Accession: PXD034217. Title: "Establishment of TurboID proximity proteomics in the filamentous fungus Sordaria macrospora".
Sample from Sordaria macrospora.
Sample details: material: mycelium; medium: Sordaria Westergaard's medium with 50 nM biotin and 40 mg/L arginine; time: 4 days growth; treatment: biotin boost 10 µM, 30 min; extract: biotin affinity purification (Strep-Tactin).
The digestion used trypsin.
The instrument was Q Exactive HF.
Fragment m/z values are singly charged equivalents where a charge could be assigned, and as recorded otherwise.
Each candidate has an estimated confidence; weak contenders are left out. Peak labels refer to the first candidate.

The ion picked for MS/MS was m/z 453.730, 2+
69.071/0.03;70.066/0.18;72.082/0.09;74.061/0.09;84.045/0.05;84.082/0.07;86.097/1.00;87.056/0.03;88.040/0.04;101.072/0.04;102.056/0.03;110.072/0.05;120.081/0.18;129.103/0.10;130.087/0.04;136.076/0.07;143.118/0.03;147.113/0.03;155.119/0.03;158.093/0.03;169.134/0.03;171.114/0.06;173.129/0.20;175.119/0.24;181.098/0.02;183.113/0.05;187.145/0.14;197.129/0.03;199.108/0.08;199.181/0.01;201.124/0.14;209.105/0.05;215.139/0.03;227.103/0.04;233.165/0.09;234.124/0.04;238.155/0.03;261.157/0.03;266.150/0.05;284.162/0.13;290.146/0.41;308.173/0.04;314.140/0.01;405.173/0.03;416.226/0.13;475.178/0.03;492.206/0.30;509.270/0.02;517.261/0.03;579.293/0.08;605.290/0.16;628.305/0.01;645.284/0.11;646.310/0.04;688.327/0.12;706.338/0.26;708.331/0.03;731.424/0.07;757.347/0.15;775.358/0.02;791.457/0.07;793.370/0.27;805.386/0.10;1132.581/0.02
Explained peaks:
175.119,y1 +R
290.146,y2 +D
405.173,y3 +D
492.206,y4 +S
605.290,y5 +I
706.338,y6 +T
793.370,y7 +S
201.124,b2 +IS
158.093,y1-NH3
475.178,y4-NH3
688.327,y6-H2O
775.358,y7-H2O
183.113,b2-H2O
284.162,b3-H2O
173.129,a2
187.145,internal TI-CO
197.129,internal TI-H2O
215.139,internal TI
74.061,immonium T
86.097,immonium L/I
88.040,immonium D
Best candidate: ISTISDDR [confident]
Formula: C36H63N11O16
Cleavages seen: 7 of 7
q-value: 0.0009
Neutral mass: 905.445 Da